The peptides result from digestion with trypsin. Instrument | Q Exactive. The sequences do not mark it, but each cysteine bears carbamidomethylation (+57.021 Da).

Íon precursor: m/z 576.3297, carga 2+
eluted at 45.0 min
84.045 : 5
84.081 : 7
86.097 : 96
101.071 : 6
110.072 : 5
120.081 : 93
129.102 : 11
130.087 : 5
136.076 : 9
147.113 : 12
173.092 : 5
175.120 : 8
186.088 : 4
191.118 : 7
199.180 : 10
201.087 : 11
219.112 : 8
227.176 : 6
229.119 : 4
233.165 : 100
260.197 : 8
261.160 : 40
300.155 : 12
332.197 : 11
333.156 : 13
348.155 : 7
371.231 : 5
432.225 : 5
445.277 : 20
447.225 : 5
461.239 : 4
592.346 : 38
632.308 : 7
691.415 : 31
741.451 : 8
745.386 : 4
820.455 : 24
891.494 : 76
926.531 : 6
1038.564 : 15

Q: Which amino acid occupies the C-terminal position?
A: K, lysine.

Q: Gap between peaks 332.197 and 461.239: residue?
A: A gap of 129.042 fits glutamate (E), residue mass 129.043.

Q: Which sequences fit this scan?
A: LFAEVFGQIK
Reliability: 0.99

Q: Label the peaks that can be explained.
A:
imm E-18	84.045
imm K-17	84.081
imm L/I	86.097
imm Q	101.071
imm F	120.081
y1-18	129.102
y1-17	130.087
y1	147.113
internal AE-28	173.092
internal GQ	186.088
internal FA-28	191.118
internal AE	201.087
internal FA	219.112
internal EV	229.119
a2	233.165
y2	260.197
b2	261.160
internal AEV	300.155
b3	332.197
internal FGQ	333.156
internal FAE	348.155
y3-17	371.231
internal VFGQ	432.225
y4	445.277
internal FAEV	447.225
b4	461.239
y5	592.346
y6	691.415
y7	820.455
y8	891.494
y9	1038.564

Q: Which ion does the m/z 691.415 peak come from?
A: m/z: 691.415 | Ion: y6 | Description: the last 6 residues (VFGQIK), charge 1+